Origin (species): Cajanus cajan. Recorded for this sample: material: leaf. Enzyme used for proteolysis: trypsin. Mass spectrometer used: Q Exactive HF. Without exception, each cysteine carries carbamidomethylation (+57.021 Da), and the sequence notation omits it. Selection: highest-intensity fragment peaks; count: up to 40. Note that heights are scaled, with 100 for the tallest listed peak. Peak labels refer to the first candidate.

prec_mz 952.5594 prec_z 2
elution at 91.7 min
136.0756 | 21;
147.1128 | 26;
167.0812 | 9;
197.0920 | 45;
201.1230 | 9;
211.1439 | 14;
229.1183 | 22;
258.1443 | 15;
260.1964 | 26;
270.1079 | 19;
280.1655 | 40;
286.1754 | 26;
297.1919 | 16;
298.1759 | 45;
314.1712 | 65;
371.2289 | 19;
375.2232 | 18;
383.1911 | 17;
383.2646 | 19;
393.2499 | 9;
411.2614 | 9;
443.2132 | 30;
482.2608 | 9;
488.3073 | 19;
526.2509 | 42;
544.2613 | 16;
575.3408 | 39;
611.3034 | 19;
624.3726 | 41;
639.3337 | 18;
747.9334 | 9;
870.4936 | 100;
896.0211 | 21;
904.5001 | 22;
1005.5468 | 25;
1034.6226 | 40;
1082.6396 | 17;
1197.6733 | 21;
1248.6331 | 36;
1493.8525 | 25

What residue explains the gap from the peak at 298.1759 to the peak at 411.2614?
The difference is 113.0855, which corresponds to leucine or isoleucine (L/I), residue mass 113.0841.

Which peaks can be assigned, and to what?
| m/z | ion |
|---|---|
| 147.11 | y1 |
| 260.20 | y2 |
| 488.31 | y4 |
| 870.49 | y8 |
| 1082.64 | y10 |
| 1197.67 | y11 |
| 1493.85 | y14 |
| 896.02 | y17++ |
| 211.14 | b2 |
| 298.18 | b3 |
| 411.26 | b4 |
| 1034.62 | b10 |
| 371.23 | y3-H2O |
| 280.17 | b3-H2O |
| 393.25 | b4-H2O |
| 383.26 | a4 |
| 201.12 | int SL |
| 229.12 | int DL |
| 270.11 | int PGD |
| 297.19 | int PAK |
| 383.19 | int PGDI |
| 482.26 | int PGDIV |
| 611.30 | int PGDIVE |
| 624.37 | int PAKDLV |

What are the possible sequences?
IPSLPAKDLVPGDIVELK (0.99)

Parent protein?
P-type Ca(2+) transporter (KK1_010053, A0A151TUX7), residues 161 to 178.

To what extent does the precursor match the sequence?
Against the calculated m/z of 952.5588, the error is +0.6 ppm.

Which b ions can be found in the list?
b2, b3, b4 and b10.

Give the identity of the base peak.
m/z 870.4936: y8, the last 8 residues (PGDIVELK), charge 1+.